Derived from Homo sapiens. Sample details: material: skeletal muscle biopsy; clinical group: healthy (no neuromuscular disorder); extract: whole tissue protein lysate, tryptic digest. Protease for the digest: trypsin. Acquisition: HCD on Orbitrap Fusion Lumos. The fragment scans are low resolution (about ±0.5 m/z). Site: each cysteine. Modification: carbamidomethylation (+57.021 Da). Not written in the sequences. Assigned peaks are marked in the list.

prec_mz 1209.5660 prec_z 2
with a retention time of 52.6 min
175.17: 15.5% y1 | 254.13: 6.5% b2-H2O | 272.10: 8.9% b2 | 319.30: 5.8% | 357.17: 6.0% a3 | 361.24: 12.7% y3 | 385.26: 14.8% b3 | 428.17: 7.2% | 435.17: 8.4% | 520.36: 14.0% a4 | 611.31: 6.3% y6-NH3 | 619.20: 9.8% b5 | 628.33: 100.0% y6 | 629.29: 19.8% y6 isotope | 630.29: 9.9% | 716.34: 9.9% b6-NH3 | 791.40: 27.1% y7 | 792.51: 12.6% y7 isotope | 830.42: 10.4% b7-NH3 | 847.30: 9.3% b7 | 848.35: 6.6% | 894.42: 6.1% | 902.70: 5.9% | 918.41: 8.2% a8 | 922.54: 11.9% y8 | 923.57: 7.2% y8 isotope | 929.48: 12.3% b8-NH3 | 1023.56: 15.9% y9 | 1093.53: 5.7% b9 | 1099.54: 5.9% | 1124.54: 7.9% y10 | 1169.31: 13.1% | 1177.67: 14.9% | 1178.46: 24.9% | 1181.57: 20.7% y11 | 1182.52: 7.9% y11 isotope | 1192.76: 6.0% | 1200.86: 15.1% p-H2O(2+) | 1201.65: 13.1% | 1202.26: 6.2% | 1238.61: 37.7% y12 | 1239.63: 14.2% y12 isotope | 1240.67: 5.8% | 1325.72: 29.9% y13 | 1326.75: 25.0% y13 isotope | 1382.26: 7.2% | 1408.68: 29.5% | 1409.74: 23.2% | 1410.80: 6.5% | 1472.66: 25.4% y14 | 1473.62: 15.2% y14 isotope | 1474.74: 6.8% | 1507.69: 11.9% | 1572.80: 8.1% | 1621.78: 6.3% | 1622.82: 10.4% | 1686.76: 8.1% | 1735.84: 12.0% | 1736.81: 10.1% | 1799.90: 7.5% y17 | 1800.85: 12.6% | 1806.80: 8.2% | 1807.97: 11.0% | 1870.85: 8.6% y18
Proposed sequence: (+27.99)-KDLYANNVM(+15.99)SGGTTMYPGIADR (tentative); else K(+27.99)DLYANNVM(+15.99)SGGTTMYPGIADR (speculative)
The peaks do not settle the modification site.
Species: Homo sapiens
Precursor neutral mass: 2417.117 Da